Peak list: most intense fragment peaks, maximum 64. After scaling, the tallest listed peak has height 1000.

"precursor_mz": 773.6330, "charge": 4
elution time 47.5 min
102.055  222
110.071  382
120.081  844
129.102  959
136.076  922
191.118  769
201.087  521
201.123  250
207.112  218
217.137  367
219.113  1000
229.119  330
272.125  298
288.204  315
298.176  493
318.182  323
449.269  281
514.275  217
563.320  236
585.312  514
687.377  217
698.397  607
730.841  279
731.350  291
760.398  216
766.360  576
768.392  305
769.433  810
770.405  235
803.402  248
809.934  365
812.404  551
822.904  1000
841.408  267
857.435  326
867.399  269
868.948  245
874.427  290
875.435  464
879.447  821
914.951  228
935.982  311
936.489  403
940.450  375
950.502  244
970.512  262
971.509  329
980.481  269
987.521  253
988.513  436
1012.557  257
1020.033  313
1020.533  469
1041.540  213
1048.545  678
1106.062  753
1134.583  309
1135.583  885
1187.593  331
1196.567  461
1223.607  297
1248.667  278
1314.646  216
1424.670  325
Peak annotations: {"immonium E": 102.055, "immonium H": 110.071, "immonium F": 120.081, "y1-H2O": 129.102, "immonium Y": 136.076, "a2": 191.118, "int(EA)": 201.087, "y2-NH3": 201.123, "b2": 219.113, "int(VE)": 229.119, "int(AEA)": 272.125, "b3": 318.182, "y13++": 730.841, "y14++": 766.360, "y7": 770.405, "y15++": 822.904, "y8": 857.435, "y16++": 879.447, "y17++": 935.982, "y17++ isotope": 936.489, "y9": 970.512, "y18++": 971.509, "y19++": 1020.033, "y19++ isotope": 1020.533, "y20++": 1048.545, "y21++": 1106.062, "y22++": 1187.593, "y25-NH3++": 1314.646}
Top hit: AFVEAEAYDGPALIIAYSHCISHGINMAK
Assignment confidence: tentative, 50%
Alternatives: AFVEAEAYDGPAIIIAYSHCISHGINMAK (tentative, 50%)
Mass alone cannot separate the I and L versions.
Measured neutral mass: 3090.503 Da
Likely also present: YRDLGDFITDLDKAIANPAGR (3+, m/z 774.40): y5 514.275, y6 585.312, y7 698.397, y8 769.433, b7 867.399, b8 980.481, y10 1012.557, b10 1196.567, b12 1424.670

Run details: Sample origin: Akkermansia muciniphila ATCC BAA-835. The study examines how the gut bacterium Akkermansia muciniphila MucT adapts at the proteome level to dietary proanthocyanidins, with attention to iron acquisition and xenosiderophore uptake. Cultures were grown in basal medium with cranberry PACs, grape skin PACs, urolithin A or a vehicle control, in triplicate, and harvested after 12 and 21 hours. Digested with trypsin. MS/MS on Orbitrap Exploris 480, fragmentation by HCD.